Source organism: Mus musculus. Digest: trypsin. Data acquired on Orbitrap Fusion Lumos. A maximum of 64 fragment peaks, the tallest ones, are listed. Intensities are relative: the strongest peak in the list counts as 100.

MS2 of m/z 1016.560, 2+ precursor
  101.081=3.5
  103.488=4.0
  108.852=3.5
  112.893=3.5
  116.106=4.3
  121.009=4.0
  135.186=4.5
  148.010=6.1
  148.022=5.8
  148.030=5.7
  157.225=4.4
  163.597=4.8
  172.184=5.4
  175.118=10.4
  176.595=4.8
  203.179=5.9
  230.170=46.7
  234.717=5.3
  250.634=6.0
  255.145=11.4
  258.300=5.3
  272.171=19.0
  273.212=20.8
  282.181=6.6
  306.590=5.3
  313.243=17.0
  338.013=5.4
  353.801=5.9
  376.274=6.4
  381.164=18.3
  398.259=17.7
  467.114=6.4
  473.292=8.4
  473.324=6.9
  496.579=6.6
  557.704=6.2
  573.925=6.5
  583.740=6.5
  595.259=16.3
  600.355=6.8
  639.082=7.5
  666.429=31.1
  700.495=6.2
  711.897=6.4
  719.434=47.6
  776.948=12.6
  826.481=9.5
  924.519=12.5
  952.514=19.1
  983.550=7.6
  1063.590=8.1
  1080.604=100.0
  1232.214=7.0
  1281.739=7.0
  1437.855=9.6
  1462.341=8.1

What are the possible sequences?
(tmt)-C(triox)VDK(tmt)PSTEPLALPR
Probability correct: 0.90

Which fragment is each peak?
ion	m/z
y1	175.118
whole tag	230.170
y2-17	255.145
y2	272.171
int PLA	282.181
b1	381.164
int DK(tmt)	473.292
b3	595.259
y6	666.429
y11^2	719.434
y12^2	776.948
y13^2	826.481
a4	924.519
b4	952.514
y9	983.550
y10	1080.604
y11	1437.855

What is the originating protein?
A-kinase anchor protein 1, mitochondrial (Akap1, O08715), residues 80 to 93.

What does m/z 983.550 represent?
m/z 983.550: y9, the last 9 residues (STEPLALPR), charge 1+.

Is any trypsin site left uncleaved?
None.

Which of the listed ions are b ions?
b1, b3 and b4.